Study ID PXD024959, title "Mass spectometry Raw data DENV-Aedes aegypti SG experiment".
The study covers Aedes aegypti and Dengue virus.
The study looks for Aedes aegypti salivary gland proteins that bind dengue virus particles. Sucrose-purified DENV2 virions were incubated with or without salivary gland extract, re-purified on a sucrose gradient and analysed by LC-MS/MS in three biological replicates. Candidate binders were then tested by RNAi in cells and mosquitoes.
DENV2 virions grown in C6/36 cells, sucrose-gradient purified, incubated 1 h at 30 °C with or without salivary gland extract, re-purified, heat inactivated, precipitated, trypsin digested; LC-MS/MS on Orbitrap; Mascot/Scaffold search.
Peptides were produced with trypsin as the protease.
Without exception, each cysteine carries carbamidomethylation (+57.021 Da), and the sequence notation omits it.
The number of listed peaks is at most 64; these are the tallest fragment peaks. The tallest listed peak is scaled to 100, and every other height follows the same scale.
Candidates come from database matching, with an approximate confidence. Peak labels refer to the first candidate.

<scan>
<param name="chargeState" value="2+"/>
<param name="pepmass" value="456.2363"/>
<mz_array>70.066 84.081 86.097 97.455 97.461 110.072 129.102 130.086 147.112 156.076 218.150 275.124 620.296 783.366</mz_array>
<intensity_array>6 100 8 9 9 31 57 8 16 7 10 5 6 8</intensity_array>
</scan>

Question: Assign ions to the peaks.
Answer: Imm-K-NH3 at 84.081, Imm-L/I at 86.097, y1-H2O at 129.102, y1-NH3 at 130.086, y1 at 147.112, y2 at 218.150, y5 at 620.296, y6 at 783.366

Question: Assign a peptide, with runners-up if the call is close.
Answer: KYCIEAK
Posterior probability: 99%

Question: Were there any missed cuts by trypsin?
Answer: Missed cleavages: 1; C-terminal to K1.

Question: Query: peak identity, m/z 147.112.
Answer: m/z 147.112: y1, the last residue (K), charge 1+.